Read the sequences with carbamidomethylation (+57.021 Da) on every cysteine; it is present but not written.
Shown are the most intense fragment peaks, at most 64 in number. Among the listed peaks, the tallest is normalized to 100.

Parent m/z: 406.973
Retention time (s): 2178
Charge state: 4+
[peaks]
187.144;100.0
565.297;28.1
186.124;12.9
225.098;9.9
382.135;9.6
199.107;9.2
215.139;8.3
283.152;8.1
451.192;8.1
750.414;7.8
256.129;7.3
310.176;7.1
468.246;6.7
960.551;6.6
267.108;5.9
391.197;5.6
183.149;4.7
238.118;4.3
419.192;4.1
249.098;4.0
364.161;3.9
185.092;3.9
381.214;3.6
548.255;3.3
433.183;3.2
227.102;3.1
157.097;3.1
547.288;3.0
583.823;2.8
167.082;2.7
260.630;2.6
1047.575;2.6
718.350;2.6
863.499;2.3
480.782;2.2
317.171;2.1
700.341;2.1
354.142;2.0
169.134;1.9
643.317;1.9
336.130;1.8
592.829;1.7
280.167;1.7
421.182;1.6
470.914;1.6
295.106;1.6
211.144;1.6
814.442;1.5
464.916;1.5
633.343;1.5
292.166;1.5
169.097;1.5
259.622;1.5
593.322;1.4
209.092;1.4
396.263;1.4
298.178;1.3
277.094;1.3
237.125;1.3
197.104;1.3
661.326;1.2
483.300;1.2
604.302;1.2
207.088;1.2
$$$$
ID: TLPEHSPLGKPSAYK
Match confidence: near certain, 99%
Formula: C74H117N19O22
Matched intensity: 85%
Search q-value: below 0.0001
From protein: NADPH-dependent 7-cyano-7-deazaguanine reductase (queF, Q1LRI7)
Protein positions: 2-16
Order not shown by the fragments: T1-L2, P3-E4, G9-K10, Y14-K15
Fragment annotation: 310.18 [y2], 381.21 [y3], 468.25 [y4], 565.30 [y5], 283.15 [y5(2+)], 750.41 [y7], 863.50 [y8], 960.55 [y9], 480.78 [y9(2+)], 1047.58 [y10], 592.83 [y11(2+)], 470.91 [y13(3+)], 215.14 [b2], 292.17 [y2-H2O], 547.29 [y5-H2O], 583.82 [y11-H2O(2+)], 187.14 [a2], 157.10 [int SP-CO], 167.08 [int SP-H2O], 183.15 [int LP-CO], 185.09 [int SP], 186.12 [int GK], 197.10 [int HS-CO], 199.11 [int PE-CO], 207.09 [int HS-H2O], 209.09 [int PE-H2O], 211.14 [int LP], 225.10 [int HS], 227.10 [int PE], 238.12 [int PSA-H2O], 249.10 [int EH-H2O], 256.13 [int PSA], 267.11 [int EH], 280.17 [int SPL-H2O], 298.18 [int SPL], 336.13 [int EHS-H2O], 354.14 [int EHS], 364.16 [int PEH], 396.26 [int PLGK], 419.19 [int PSAY], 451.19 [int PEHS], 661.33 [int PEHSPL]

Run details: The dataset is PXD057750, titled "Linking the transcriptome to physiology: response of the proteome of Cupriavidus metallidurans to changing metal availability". The sample analysed here came from Cupriavidus metallidurans CH34. The proteins had been digested by trypsin. Note that the data were acquired on Orbitrap Exploris 480 with HCD fragmentation.